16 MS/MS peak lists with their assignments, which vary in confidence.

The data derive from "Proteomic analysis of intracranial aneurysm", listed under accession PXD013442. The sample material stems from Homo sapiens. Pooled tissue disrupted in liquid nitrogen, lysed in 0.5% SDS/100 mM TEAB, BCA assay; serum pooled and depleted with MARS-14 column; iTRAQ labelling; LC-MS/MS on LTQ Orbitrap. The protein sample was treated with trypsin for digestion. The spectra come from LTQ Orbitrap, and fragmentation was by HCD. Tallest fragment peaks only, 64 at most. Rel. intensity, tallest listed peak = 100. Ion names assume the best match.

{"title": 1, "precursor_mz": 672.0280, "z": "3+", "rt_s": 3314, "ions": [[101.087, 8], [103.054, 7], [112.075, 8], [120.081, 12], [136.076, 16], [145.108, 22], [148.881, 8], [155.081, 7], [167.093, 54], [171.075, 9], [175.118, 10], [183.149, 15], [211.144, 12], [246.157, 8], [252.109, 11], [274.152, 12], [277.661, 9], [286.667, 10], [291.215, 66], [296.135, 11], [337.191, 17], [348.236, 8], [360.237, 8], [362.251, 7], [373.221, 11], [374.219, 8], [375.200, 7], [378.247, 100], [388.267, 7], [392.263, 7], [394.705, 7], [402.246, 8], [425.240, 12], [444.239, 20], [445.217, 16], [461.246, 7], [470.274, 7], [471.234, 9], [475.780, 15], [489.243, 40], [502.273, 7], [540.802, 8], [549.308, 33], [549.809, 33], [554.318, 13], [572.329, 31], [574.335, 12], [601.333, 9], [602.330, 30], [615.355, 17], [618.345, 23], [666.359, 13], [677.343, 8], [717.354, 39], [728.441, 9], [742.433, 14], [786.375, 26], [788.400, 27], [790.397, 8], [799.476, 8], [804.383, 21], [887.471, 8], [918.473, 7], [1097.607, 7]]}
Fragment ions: 291.22: y1, 378.25: y2, 572.33: y3, 286.67: y3^2+, 337.19: y4^2+, 788.40: y5, 394.71: y5^2+, 887.47: y6, 444.24: y6^2+, 1097.61: y8, 549.31: y8^2+, 274.15: b1, 375.20: b2, 489.24: b3, 602.33: b4, 717.35: b5, 804.38: b6, 360.24: y2-H2O, 554.32: y3-H2O, 277.66: y3-H2O^2+, 471.23: b3-H2O, 786.38: b6-H2O, 246.16: a1, 461.25: a3, 574.34: a4, 666.36: p-NH3^3+, 183.15: LP-CO internal, 211.14: LP internal, 296.14: TH(cam) internal, 425.24: PLVD internal, 145.11: whole tag, 549.81: y8^2+ iso1
Interpretation: (itraq4)-ETNLDSLPLVDTH(cam)SK(itraq4), 0.75; alternatively something unlisted, 0.25

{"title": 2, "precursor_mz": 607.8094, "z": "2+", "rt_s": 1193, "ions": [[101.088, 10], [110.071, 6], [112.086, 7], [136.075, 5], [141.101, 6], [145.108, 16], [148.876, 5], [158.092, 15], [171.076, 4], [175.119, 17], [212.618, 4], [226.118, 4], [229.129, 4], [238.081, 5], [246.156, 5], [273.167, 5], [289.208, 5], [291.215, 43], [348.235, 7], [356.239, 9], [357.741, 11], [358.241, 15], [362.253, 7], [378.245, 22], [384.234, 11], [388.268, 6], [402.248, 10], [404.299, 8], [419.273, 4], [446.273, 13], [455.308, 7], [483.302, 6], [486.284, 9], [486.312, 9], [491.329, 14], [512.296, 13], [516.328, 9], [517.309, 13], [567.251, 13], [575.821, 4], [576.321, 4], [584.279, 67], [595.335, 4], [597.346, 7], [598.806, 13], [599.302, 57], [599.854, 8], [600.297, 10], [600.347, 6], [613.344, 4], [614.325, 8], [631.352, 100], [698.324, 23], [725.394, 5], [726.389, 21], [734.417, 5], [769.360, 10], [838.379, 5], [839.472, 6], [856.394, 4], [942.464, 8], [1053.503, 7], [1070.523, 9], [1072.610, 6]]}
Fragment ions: 175.12: y1, 246.16: y2, 446.27: y4, 517.31: y5, 631.35: y6, 942.46: y9, 273.17: b1, 584.28: b4, 698.32: b5, 769.36: b6, 856.39: b7, 158.09: y1-NH3, 229.13: y2-NH3, 613.34: y6-H2O, 614.33: y6-NH3, 567.25: b4-NH3, 838.38: b7-H2O, 598.81: p-H2O^2+, 599.30: p-NH3^2+, 112.09: immonium R-NH3, 145.11: whole tag
Interpretation: (itraq4)-QD(-h2o)VDNASLAR, 0.45; alternatively (itraq4)-QDVD(-h2o)NASLAR, 0.45
The fragments leave the site open.

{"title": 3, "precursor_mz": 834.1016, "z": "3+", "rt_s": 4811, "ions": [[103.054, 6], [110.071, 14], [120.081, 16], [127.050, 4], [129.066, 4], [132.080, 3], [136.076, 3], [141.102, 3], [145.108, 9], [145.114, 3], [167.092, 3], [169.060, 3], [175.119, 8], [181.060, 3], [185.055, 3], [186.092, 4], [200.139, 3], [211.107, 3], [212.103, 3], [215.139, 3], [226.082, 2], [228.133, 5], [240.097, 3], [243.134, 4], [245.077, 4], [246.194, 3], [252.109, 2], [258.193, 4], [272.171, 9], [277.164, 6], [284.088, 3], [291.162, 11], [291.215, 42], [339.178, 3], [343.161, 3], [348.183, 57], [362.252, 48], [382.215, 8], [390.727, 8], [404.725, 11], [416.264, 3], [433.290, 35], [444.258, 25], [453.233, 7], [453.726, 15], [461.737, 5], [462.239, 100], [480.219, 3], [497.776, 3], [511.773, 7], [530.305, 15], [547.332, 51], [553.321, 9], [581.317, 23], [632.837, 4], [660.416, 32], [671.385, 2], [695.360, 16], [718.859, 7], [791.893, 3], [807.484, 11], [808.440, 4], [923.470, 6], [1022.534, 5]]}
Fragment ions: 291.22: y1, 362.25: y2, 433.29: y3, 547.33: y4, 660.42: y5, 807.48: y6, 258.19: b1, 444.26: b3, 581.32: b4, 291.16: b4^2+, 695.36: b5, 348.18: b5^2+, 808.44: b6, 404.73: b6^2+, 923.47: b7, 462.24: b7^2+, 1022.53: b8, 511.77: b8^2+, 632.84: b10^2+, 718.86: b12^2+, 530.31: y4-NH3, 339.18: b5-H2O^2+, 453.23: b7-H2O^2+, 453.73: b7-NH3^2+, 416.26: a3, 553.32: a4, 200.14: NI-CO internal, 215.14: LE-CO internal, 228.13: NI internal, 243.13: LE internal, 245.08: N(deam)E internal, 252.11: HN internal, 343.16: NID internal, 480.22: HNID internal, 110.07: immonium H, 120.08: immonium F, 145.11: whole tag
Interpretation: (itraq4)-LGEHNIDVLEGN(deam)EQFINAAK(itraq4), 0.90
Cleavages seen: 15 of 19; Order taken from the database: G2-E3, L9-E10, G11-N12, E13-Q14

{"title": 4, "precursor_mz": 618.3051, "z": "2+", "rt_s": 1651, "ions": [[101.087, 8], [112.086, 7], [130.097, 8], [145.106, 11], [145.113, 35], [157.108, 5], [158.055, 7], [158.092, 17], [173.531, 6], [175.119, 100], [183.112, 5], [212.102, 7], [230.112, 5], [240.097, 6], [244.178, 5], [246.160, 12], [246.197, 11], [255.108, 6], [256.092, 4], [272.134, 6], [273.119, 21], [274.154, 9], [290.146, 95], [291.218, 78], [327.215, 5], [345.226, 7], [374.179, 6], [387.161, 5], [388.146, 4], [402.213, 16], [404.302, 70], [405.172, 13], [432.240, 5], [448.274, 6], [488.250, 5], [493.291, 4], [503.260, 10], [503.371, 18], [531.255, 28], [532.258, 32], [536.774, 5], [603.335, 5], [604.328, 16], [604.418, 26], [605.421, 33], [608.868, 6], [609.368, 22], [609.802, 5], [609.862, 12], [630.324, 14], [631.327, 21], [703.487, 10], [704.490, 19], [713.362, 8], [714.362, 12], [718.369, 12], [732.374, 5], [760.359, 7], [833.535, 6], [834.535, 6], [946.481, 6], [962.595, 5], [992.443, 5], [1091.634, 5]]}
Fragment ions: 175.12: y1, 290.15: y2, 405.17: y3, 760.36: y6, 992.44: y8, 244.18: b1, 345.23: b2, 604.33: b4, 718.37: b5, 946.48: b7, 157.11: y1-H2O, 158.09: y1-NH3, 272.13: y2-H2O, 273.12: y2-NH3, 387.16: y3-H2O, 388.15: y3-NH3, 327.22: b2-H2O, 448.27: a3, 609.80: p-NH3^2+, 112.09: immonium R-NH3
Interpretation: (itraq4)-VTMQNLN(deam)DR, 0.90
Cleavages seen: 8 of 8; Order taken from the database: none

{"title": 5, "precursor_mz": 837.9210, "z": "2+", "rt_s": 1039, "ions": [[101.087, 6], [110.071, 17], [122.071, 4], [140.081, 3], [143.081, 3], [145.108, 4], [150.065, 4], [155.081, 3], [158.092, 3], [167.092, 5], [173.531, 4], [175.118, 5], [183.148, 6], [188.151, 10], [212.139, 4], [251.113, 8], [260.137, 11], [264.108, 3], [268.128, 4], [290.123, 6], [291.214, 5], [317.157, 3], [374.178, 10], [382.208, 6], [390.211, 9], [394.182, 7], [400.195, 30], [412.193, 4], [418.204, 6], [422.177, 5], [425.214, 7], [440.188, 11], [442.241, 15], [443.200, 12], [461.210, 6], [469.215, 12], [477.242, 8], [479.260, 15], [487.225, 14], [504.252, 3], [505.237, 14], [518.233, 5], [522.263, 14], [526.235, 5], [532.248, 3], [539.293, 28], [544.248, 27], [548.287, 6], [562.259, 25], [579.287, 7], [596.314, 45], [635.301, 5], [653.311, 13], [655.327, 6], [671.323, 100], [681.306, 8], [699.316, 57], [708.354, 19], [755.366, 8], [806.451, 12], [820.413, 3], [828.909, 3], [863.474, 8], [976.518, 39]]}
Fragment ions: 175.12: y1, 442.24: y4, 539.29: y5, 596.31: y6, 806.45: y8, 863.47: y9, 976.52: y10, 708.35: y15^2+, 260.14: b1, 317.16: b2, 418.20: b3, 505.24: b4, 562.26: b5, 699.32: b6, 158.09: y1-NH3, 425.21: y4-NH3, 522.26: y5-NH3, 579.29: y6-NH3, 671.32: y14-NH3^2+, 400.20: b3-H2O, 487.23: b4-H2O, 544.25: b5-H2O, 681.31: b6-H2O, 390.21: a3, 477.24: a4, 828.91: p-H2O^2+, 155.08: GP internal, 251.11: HP(ox) internal, 268.13: P(ox)GP internal, 110.07: immonium H, 145.11: whole tag
Interpretation: (itraq4)-DGTSGHP(ox)GPIGPP(ox)GPR, 0.70; alternatively something unlisted, 0.30

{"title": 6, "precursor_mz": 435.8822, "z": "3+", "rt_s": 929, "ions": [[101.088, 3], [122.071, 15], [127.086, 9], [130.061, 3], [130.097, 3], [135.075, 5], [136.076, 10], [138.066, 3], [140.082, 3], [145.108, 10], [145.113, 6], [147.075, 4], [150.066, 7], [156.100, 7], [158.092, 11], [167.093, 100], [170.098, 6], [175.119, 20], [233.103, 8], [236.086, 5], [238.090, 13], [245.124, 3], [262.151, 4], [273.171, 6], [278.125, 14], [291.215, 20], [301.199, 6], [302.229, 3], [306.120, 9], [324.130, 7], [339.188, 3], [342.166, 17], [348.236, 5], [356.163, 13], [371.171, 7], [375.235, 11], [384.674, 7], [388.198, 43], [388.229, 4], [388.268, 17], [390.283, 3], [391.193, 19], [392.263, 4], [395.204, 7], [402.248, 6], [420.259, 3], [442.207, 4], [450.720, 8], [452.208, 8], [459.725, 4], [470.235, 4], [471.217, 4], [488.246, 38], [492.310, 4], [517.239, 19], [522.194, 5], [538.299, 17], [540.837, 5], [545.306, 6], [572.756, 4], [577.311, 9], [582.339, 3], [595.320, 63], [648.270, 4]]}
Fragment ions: 175.12: y1, 262.15: y2, 375.24: y3, 538.30: y4, 595.32: y5, 395.20: y6^2+, 459.73: y7^2+, 273.17: b1, 388.20: b2, 517.24: b3, 356.16: b4^2+, 384.67: b5^2+, 158.09: y1-NH3, 245.12: y2-NH3, 577.31: y5-H2O, 450.72: y7-H2O^2+, 371.17: b2-NH3, 136.08: immonium Y, 145.11: whole tag
Interpretation: (itraq4)-QDEH(cam)GYISR, 0.90
Cleavages seen: 8 of 8; Order taken from the database: none

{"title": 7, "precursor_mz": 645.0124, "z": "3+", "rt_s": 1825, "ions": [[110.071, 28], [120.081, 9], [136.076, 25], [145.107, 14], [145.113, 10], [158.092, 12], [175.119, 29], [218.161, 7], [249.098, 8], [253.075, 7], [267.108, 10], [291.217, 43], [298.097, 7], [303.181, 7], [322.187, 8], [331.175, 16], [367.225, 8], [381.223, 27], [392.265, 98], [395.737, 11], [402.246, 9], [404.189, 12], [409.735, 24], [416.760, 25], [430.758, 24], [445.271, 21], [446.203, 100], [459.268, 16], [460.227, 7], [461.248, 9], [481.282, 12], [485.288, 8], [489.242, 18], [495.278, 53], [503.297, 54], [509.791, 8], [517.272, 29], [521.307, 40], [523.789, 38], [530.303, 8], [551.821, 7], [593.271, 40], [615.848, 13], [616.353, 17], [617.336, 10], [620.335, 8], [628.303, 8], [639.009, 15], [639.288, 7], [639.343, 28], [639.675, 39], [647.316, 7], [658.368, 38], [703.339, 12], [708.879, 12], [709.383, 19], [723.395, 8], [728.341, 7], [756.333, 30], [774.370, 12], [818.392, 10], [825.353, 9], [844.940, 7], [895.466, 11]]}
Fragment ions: 175.12: y1, 404.19: y3, 517.27: y4, 703.34: y5, 489.24: b3, 381.22: b4^2+, 430.76: b5^2+, 495.28: b6^2+, 551.82: b7^2+, 615.85: b8^2+, 708.88: b9^2+, 158.09: y1-NH3, 218.16: a1, 461.25: a3, 639.01: p-H2O^3+, 639.34: p-NH3^3+, 616.35: b8^2+ iso1, 639.68: p-NH3^3+ iso1, 709.38: b9^2+ iso1
Interpretation: (itraq4)-TNEK(itraq4)VELQE(cam)LNDR, 0.70; alternatively something unlisted, 0.30

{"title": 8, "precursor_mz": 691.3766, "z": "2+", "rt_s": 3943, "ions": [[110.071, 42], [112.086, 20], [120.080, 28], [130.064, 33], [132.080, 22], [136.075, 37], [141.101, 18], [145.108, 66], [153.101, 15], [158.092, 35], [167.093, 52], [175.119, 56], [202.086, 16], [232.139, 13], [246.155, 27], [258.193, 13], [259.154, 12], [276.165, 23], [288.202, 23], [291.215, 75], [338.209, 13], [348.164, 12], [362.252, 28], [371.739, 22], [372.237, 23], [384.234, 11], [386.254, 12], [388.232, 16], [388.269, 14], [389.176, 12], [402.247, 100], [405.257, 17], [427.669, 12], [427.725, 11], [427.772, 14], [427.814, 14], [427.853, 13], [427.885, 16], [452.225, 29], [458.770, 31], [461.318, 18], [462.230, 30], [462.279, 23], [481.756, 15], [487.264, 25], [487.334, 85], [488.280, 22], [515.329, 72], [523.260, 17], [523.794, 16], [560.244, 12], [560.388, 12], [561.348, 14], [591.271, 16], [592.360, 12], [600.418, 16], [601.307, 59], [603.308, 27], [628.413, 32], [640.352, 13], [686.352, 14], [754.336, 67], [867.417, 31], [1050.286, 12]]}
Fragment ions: 175.12: y1, 276.17: y2, 462.23: y3, 591.27: y4, 754.34: y5, 867.42: y6, 258.19: b1, 402.25: b3, 515.33: b4, 628.41: b5, 158.09: y1-NH3, 384.23: b3-H2O, 487.33: a4, 600.42: a5, 112.09: immonium R-NH3, 136.08: immonium Y, 145.11: whole tag
Interpretation: (itraq4)-ISGLIYEE(cam)TR, 0.70; alternatively something unlisted, 0.30

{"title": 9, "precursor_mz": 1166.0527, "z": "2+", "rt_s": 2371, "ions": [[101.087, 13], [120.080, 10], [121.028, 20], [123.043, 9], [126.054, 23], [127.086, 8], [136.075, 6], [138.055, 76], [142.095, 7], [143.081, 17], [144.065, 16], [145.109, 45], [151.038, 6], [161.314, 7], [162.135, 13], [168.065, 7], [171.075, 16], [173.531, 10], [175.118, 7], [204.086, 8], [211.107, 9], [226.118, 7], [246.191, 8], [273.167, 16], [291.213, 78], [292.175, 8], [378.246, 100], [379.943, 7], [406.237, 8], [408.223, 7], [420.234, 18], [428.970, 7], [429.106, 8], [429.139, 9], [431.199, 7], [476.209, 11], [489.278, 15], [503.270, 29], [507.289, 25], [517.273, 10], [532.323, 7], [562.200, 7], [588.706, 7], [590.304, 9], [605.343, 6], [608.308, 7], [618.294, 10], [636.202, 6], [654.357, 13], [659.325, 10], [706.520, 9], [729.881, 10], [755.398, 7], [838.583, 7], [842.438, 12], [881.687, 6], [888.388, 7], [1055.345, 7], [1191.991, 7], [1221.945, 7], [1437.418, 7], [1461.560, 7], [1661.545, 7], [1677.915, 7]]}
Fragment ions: 291.21: y1, 378.25: y2, 507.29: y3, 654.36: y4, 755.40: y5, 842.44: y6, 273.17: b1, 420.23: b2, 608.31: b4, 489.28: y3-H2O, 503.27: b3-H2O, 590.30: b4-H2O, 120.08: immonium F, 136.08: immonium Y, 145.11: whole tag
Interpretation: (itraq4)-QFTSSTSYNRGDSTFESK(itraq4) selected as M+1, 0.50; alternatively (itraq4)-QFTSSTSYN(deam)RGDSTFESK(itraq4), 0.45
The extra dalton could be deamidation or an isotope peak.

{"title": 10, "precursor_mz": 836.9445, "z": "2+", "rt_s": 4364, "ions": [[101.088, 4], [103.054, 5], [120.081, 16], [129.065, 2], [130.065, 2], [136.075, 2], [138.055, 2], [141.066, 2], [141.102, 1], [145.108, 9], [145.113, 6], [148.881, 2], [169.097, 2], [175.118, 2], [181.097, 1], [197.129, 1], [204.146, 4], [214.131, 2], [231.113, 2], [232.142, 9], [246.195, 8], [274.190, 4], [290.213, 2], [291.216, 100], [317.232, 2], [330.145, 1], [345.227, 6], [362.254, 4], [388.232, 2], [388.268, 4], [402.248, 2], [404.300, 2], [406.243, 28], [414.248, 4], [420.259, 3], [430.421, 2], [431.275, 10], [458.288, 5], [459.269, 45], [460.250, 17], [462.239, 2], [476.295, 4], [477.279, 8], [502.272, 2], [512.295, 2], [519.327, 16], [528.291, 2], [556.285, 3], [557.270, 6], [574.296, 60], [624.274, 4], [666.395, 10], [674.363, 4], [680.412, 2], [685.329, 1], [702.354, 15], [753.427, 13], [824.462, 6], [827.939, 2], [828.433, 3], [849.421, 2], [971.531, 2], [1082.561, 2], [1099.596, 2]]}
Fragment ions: 291.22: y1, 406.24: y2, 519.33: y3, 666.40: y4, 753.43: y5, 824.46: y6, 971.53: y7, 1099.60: y8, 232.14: b1, 345.23: b2, 459.27: b3, 574.30: b4, 702.35: b5, 849.42: b6, 274.19: y1-NH3, 388.23: y2-H2O, 1082.56: y8-NH3, 556.29: b4-H2O, 557.27: b4-NH3, 685.33: b5-NH3, 204.15: a1, 317.23: a2, 431.28: a3, 674.36: a5, 827.94: p-H2O^2+, 828.43: p-NH3^2+, 120.08: immonium F
Interpretation: (itraq4)-SLNN(deam)QFASFIDK(itraq4), 0.80; alternatively (itraq4)-SLN(deam)NQFASFIDK(itraq4), 0.20
The fragments leave the site open.

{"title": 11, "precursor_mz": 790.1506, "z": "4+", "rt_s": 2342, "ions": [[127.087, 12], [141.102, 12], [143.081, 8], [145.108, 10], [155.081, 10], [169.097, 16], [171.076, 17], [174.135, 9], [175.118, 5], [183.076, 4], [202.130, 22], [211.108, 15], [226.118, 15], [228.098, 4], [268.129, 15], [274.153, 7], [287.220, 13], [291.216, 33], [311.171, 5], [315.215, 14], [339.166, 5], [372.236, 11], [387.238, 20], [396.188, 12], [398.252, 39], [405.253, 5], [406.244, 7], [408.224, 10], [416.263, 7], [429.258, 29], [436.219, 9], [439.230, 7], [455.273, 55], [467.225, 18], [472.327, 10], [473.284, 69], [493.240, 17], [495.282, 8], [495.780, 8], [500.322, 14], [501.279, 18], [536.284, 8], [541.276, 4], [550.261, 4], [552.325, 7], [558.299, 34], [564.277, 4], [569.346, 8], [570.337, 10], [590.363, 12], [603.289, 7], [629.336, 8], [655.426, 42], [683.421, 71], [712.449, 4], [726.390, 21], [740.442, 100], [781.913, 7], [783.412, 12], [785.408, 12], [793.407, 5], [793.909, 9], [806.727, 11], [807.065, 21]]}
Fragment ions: 175.12: y1, 501.28: y5, 558.30: y6, 629.34: y7, 726.39: y8, 783.41: y9, 785.41: y16^2+, 806.73: y26^3+, 202.13: b1, 315.22: b2, 416.26: b3, 473.28: b4, 570.34: b5, 683.42: b6, 740.44: b7, 541.28: y6-NH3, 398.25: b3-H2O, 455.27: b4-H2O, 552.33: b5-H2O, 174.14: a1, 287.22: a2, 655.43: a6, 712.45: a7, 127.09: GP-CO internal, 141.10: PA-CO internal, 143.08: P(ox)G-CO internal, 155.08: GP internal, 169.10: PA internal, 171.08: P(ox)G internal, 211.11: PP(ox) internal, 226.12: GPA internal, 268.13: GPP(ox) internal, 339.17: P(ox)GPA internal, 396.19: P(ox)GPAG internal, 436.22: PP(ox)GPA internal, 467.23: P(ox)GPAGA internal, 493.24: PP(ox)GPAG internal, 145.11: whole tag, 807.07: y26^3+ iso1
Interpretation: (itraq4)-GLTGPIGPP(ox)GPAGAP(ox)GDK(itraq4)GESGPSGPAGPTGAR, 0.25; alternatively something unlisted, 0.75

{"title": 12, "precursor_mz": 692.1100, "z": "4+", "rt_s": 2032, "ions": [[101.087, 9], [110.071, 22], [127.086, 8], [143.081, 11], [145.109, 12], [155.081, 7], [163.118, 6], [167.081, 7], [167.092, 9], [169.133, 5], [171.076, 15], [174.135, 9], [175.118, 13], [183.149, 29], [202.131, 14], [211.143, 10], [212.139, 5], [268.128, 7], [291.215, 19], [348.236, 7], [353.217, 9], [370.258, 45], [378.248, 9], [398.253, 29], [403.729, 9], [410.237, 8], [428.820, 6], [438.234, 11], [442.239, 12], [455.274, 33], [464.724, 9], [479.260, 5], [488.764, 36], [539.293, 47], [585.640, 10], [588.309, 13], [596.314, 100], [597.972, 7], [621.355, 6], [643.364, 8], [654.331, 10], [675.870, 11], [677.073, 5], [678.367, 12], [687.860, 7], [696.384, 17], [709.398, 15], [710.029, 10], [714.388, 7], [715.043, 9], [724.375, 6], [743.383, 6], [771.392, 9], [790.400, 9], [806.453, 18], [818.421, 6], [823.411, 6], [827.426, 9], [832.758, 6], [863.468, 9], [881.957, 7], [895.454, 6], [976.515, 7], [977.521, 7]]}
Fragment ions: 175.12: y1, 442.24: y4, 539.29: y5, 596.31: y6, 709.40: y7, 806.45: y8, 403.73: y8^2+, 863.47: y9, 976.52: y10, 488.76: y10^2+, 202.13: b1, 398.25: b3, 455.27: b4, 696.38: b7, 675.87: b12^2+, 895.45: b17^2+, 621.36: b6-H2O, 678.37: b7-H2O, 818.42: b16-NH3^2+, 174.14: a1, 370.26: a3, 687.86: p-NH3^4+, 127.09: GP-CO internal, 143.08: P(ox)G-CO internal, 155.08: GP internal, 171.08: P(ox)G internal, 183.15: PI-CO internal, 211.14: PI internal, 268.13: GPP(ox) internal, 438.23: PVGPS internal, 110.07: immonium H, 145.11: whole tag, 977.52: y10 iso1
Interpretation: (itraq4)-GPVGPSGPP(ox)GK(itraq4)DGTSGHP(ox)GPIGPP(ox)GPR, 0.65; alternatively something unlisted, 0.35

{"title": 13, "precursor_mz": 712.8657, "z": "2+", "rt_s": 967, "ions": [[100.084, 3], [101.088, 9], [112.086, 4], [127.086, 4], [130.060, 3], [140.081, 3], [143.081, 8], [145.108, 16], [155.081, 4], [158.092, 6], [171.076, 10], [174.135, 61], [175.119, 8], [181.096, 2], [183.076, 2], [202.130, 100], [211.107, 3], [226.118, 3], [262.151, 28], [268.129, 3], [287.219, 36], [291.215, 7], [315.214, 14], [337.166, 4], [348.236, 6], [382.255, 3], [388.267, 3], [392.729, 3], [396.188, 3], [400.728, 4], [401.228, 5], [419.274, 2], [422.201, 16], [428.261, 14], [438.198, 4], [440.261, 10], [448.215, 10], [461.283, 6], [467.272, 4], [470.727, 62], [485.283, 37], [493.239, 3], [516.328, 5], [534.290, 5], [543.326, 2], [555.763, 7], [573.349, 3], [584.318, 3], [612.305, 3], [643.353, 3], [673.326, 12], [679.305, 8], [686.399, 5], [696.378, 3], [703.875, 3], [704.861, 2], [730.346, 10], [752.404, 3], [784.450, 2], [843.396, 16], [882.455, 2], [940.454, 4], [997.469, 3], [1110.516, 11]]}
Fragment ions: 175.12: y1, 262.15: y2, 448.22: y4, 673.33: y6, 337.17: y6^2+, 730.35: y7, 843.40: y8, 422.20: y8^2+, 940.45: y9, 470.73: y9^2+, 997.47: y10, 1110.52: y11, 555.76: y11^2+, 612.31: y12^2+, 202.13: b1, 315.21: b2, 428.26: b3, 485.28: b4, 752.40: b7, 158.09: y1-NH3, 467.27: b4-H2O, 174.14: a1, 287.22: a2, 127.09: GP-CO internal, 143.08: P(ox)G-CO internal, 155.08: GP internal, 171.08: P(ox)G internal, 211.11: PP(ox) internal, 226.12: PQ internal, 268.13: P(ox)GP internal, 396.19: P(ox)GPQ internal, 438.20: P(ox)GPP(ox)G internal, 493.24: PP(ox)GPQ internal, 112.09: immonium R-NH3, 145.11: whole tag
Interpretation: (itraq4)-GLP(ox)GPP(ox)GPQGESR, 0.75; alternatively something unlisted, 0.25

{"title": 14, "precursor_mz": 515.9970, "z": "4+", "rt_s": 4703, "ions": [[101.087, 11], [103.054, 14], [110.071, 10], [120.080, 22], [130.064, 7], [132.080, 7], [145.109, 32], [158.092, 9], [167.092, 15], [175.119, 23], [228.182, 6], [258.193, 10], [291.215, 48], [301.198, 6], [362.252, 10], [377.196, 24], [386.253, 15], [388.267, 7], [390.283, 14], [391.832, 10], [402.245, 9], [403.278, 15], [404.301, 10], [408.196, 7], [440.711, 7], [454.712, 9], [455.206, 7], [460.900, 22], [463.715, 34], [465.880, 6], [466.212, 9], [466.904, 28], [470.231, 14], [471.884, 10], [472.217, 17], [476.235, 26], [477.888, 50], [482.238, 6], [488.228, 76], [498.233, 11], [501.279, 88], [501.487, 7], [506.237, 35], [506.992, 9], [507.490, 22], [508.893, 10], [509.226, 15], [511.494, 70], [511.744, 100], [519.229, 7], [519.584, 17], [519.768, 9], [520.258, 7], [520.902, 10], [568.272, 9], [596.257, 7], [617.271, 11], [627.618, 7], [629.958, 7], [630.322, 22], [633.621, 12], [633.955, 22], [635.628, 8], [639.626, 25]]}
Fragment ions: 175.12: y1, 377.20: y3, 506.24: y4, 477.89: y10^3+, 520.90: y11^3+, 258.19: b1, 386.25: b2, 501.28: b3, 630.32: b4, 158.09: y1-NH3, 488.23: y4-H2O, 511.49: p-H2O^4+, 511.74: p-NH3^4+, 145.11: whole tag
Interpretation: (itraq4)-LQDEIQNMK(itraq4)EEMAR plus a calcium ion in place of two protons (+37.947 Da), site not determined, 0.90

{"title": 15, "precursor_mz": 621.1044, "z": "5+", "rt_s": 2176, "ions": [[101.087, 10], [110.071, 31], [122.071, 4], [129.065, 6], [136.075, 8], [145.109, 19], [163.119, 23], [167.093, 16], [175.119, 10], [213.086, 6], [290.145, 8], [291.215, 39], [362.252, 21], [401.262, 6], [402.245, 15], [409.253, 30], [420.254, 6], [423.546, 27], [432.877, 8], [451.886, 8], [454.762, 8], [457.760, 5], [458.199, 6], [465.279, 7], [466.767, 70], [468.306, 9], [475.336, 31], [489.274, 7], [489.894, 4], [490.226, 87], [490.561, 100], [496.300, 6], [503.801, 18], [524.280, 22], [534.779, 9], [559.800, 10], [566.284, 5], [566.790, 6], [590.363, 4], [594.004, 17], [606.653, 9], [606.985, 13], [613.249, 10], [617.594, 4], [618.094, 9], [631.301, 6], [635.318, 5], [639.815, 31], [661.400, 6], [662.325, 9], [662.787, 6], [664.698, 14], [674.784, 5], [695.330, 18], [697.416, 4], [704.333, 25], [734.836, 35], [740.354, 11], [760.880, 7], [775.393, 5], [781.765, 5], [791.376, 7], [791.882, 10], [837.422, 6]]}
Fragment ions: 291.22: y1, 362.25: y2, 475.34: y3, 590.36: y4, 661.40: y5, 409.25: y6^2+, 466.77: y7^2+, 524.28: y8^2+, 559.80: y9^2+, 639.82: y10^2+, 704.33: y11^2+, 760.88: y12^2+, 420.25: b4^2+, 432.88: b7^3+, 451.89: b8^3+, 734.84: b9^2+, 490.23: b9^3+, 791.38: b10^2+, 457.76: y7-H2O^2+, 631.30: y10-NH3^2+, 695.33: y11-H2O^2+, 402.25: K(itraq4)E internal, 458.20: ADDR internal, 110.07: immonium H, 145.11: whole tag, 490.56: b9^3+ iso1, 791.88: b10^2+ iso1
Interpretation: (itraq4)-VH(cam)K(itraq4)EC(cam)C(cam)HGDLLEC(cam)ADDRADLAK(itraq4), 0.50; alternatively (itraq4)-VHK(itraq4)E(cam)C(cam)C(cam)HGDLLEC(cam)ADDRADLAK(itraq4), 0.15; alternatively (itraq4)-VHK(itraq4)EC(cam)C(cam)H(cam)GDLLEC(cam)ADDRADLAK(itraq4), 0.10; alternatively something unlisted, 0.25
The fragments leave the site open.

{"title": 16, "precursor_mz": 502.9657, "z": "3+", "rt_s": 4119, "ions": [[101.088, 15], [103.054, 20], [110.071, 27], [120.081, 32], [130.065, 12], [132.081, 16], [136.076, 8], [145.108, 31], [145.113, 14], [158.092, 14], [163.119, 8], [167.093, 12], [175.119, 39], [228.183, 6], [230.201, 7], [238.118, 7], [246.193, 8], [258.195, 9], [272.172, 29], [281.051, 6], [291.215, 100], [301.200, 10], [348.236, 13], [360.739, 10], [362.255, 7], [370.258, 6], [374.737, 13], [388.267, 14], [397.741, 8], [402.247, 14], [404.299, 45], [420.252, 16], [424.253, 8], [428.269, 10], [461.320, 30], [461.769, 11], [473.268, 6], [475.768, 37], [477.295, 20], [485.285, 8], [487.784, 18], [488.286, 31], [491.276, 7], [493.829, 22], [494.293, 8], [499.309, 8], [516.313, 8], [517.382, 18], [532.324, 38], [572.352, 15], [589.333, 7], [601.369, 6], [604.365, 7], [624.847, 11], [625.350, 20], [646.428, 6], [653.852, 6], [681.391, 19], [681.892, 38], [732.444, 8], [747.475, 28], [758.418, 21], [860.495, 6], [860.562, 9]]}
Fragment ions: 175.12: y1, 532.32: y4, 758.42: y6, 624.85: y9^2+, 258.20: b1, 374.74: b4^2+, 487.78: b6^2+, 158.09: y1-NH3, 230.20: a1, 120.08: immonium F, 145.11: whole tag, 488.29: b6^2+ iso1, 625.35: y9^2+ iso1
Interpretation: (itraq4)-LSMK(itraq4)PEPLFR selected as M+1, 0.40; alternatively something unlisted, 0.60